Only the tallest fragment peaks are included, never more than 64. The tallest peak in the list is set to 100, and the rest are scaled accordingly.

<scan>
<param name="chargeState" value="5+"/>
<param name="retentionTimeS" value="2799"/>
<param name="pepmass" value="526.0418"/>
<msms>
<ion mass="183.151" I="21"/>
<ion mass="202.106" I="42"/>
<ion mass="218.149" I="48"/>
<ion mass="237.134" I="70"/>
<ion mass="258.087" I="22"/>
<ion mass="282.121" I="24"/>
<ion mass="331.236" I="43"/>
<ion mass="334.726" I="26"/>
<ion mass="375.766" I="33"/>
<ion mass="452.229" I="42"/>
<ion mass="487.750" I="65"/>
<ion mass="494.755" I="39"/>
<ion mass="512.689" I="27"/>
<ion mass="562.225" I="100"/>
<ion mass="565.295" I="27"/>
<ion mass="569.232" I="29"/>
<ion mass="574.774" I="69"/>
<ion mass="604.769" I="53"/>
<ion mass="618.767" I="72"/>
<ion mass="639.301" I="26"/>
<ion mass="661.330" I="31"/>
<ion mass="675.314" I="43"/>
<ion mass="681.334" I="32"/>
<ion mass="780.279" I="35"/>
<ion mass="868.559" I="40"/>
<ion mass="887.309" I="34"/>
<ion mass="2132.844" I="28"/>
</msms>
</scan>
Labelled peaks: nothing assigned
Top hit: not identified

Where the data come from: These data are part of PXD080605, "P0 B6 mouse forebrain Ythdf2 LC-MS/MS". The sample comes from Mus musculus. Forebrain lysate co-immunoprecipitated with Ythdf2 antibody or IgG on Protein A/G Dynabeads; SDS-PAGE, in-gel reduction, alkylation and trypsin/Lys-C digestion; C18 cleanup; nanoLC (PepMap C18, 50 cm) on a Q Exactive Plus. Conditions of this sample: strain: C57BL/6; material: forebrain; time: postnatal day 0; genotype: Mettl14 conditional knockout (Nestin-Cre); treatment: IgG control pull-down; extract: co-immunoprecipitation, in-gel digest. Proteolysis: trypsin. Fragment spectra were generated by HCD and measured on Q Exactive Plus.